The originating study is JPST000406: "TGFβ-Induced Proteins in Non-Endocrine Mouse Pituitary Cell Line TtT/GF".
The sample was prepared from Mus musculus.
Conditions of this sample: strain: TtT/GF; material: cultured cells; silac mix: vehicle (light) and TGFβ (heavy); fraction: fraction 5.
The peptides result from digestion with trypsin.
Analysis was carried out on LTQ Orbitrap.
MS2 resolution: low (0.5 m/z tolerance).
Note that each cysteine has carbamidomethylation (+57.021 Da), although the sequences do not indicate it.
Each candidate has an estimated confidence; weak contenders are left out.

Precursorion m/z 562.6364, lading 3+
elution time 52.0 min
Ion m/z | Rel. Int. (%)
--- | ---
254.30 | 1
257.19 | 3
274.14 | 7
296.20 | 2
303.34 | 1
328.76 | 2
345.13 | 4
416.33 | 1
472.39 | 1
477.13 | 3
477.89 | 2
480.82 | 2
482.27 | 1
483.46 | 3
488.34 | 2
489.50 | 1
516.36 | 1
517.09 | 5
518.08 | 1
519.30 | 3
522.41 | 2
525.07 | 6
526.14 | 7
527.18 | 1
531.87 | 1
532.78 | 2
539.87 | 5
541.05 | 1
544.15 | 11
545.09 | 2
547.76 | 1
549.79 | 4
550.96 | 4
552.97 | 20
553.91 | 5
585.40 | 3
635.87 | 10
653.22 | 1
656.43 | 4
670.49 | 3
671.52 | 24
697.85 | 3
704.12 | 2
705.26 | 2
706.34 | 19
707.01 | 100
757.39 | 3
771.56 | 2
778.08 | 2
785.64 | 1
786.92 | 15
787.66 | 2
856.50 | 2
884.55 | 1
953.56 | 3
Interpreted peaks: 522.41: y4 | 656.43: y5 +K(+6) | 328.76: y5(2+) | 549.79: y9(2+) | 585.40: y10(2+) +A | 635.87: y11(2+) +T | 671.52: y12(2+) +A | 707.01: y13(2+) +A | 786.92: y14(2+) +C | 274.14: b2 +LC | 517.09: b5 +AAT | 518.08: b5 iso1
Leading candidate: LCAATATILDK(+6)PEDR(+6)
ID confidence: 99%
Runners-up: -
Modified residues: a heavy SILAC label on K11 and a heavy SILAC label on R15 | Formula: C58[13C]12H120N20O25S | Mass error: +1.0 ppm | Intensity explained: 55% | Protein: D-dopachrome decarboxylase (Ddt, O35215) | Species: Mus musculus | Neutral mass: 1684.887 Da | Residues whose order the peaks leave open: T7-D10, P12-R15